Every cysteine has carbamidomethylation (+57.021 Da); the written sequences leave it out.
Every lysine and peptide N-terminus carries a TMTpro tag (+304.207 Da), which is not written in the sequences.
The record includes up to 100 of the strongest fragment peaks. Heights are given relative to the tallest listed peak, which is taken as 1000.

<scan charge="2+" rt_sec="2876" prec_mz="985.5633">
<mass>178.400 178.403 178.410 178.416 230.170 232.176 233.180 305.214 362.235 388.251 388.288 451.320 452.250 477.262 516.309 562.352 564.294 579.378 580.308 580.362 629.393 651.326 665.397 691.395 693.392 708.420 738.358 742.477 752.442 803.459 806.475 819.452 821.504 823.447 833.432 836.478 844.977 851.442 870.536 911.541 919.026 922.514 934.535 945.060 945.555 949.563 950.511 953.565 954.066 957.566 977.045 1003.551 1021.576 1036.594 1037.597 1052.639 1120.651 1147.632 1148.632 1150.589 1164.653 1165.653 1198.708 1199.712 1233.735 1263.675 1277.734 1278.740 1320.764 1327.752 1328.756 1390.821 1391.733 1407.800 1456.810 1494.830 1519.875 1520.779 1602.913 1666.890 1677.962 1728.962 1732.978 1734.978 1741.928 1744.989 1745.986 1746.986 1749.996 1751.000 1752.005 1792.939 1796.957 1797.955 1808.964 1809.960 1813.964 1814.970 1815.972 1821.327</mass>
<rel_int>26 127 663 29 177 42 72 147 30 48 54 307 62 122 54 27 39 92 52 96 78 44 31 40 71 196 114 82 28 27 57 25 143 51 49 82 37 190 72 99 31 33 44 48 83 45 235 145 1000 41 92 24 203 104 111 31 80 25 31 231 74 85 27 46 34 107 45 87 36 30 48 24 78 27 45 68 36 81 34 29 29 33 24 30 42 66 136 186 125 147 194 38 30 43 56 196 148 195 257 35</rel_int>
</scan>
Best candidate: M[+15.9949]QLLQSLQEQK, 99%
PTMs: oxidation on M1 | Calculated monoisotopic mass: 1969.1163 Da | Precursor error: -2.2 ppm | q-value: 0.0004 | Observed mass: 1969.112 Da
Ions assigned:
- 305.214: whole tag
- 451.320: y1
- 452.250: b1
- 516.309: b2-CH4SO
- 562.352: y2-NH3
- 579.378: y2
- 580.308: b2
- 629.393: b3-CH4SO
- 665.397: a3
- 691.395: y3-NH3
- 693.392: b3
- 708.420: y3
- 742.477: b4-CH4SO
- 806.475: b4
- 819.452: y4-NH3
- 836.478: y4
- 870.536: b5-CH4SO
- 934.535: b5
- 949.563: y5
- 953.565: prec-CH4SO++
- 957.566: b6-CH4SO
- 977.045: prec-NH3++
- 1003.551: b6-H2O
- 1036.594: y6
- 1037.597: y6 isotope
- 1147.632: y7-NH3
- 1148.632: y7-NH3 isotope
- 1164.653: y7
- 1165.653: y7 isotope
- 1198.708: b8-CH4SO
- 1277.734: y8
- 1327.752: b9-CH4SO
- 1328.756: b9-CH4SO isotope
- 1390.821: y9
Probably co-isolated: GDSSSLVAELQEK (2+), giving b2 477.262, b3 564.294, y2 580.362, b4 651.326, b5 738.358, y4 821.504, b6 851.442, b7 950.511, y7 1120.651, b9 1150.589, y8 1233.735, b10 1263.675, y9 1320.764, b11 1391.733, y10 1407.800, y11 1494.830, b12 1520.779

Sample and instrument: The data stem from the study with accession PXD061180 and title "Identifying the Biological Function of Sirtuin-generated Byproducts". The sample was taken from Homo sapiens. Sample details: strain: HCT116; material: cell lysate; extract: soluble fraction after 48-58 °C heat gradient; multiplexed treatments: water control, O-acetyl-ADP-ribose, ADP-ribose, nicotinamide, NAD, AMP (1 mM each). Proteins were digested with trypsin. Instrument = Orbitrap Fusion Lumos; fragmentation = HCD.